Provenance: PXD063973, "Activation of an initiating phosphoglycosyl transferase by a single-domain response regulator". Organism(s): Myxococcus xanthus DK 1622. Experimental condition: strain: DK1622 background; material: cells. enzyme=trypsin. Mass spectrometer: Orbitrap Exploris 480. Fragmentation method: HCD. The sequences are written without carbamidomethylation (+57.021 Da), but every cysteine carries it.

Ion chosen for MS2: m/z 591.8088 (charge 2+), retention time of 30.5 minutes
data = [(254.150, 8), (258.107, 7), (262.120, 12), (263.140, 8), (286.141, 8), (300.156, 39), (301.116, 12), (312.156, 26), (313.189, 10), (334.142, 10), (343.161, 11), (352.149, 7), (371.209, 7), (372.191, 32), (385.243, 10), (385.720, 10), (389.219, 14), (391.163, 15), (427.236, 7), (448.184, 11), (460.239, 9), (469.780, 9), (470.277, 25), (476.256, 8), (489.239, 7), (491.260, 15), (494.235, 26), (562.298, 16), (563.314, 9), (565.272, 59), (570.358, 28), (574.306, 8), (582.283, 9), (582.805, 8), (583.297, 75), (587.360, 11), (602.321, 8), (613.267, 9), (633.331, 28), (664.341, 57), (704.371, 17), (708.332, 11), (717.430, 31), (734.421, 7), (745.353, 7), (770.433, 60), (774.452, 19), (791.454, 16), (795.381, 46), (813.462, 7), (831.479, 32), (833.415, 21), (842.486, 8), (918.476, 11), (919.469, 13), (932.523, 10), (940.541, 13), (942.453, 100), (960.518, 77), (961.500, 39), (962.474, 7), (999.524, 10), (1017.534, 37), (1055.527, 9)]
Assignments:
352.149 → y3 +EGF
613.267 → y6 +FGG
570.358 → b6
717.430 → b7 +F
774.452 → b8 +G
831.479 → b9 +G
960.518 → b10 +E
1017.534 → b11 +G
334.142 → y3-H2O
391.163 → y4-H2O
448.184 → y5-H2O
708.332 → y7-H2O
813.462 → b9-H2O
999.524 → b11-H2O
932.523 → a10
582.805 → precursor-H2O²⁺
583.297 → precursor-NH3²⁺
262.120 → internal FGG
301.116 → internal GGEG
Candidate peptides: {"KLGTGLFGGEGF": "99%"}
Modified residues: none; Elemental formula: C55H83N13O16; Share of listed intensity explained: 32%; Bond coverage: 6 of 11; Protein match: TIGR00266 family protein (MXAN_0412, Q1DF90); Cleavage: one end was not made by the enzyme; Residues the ladder does not order: K1-L6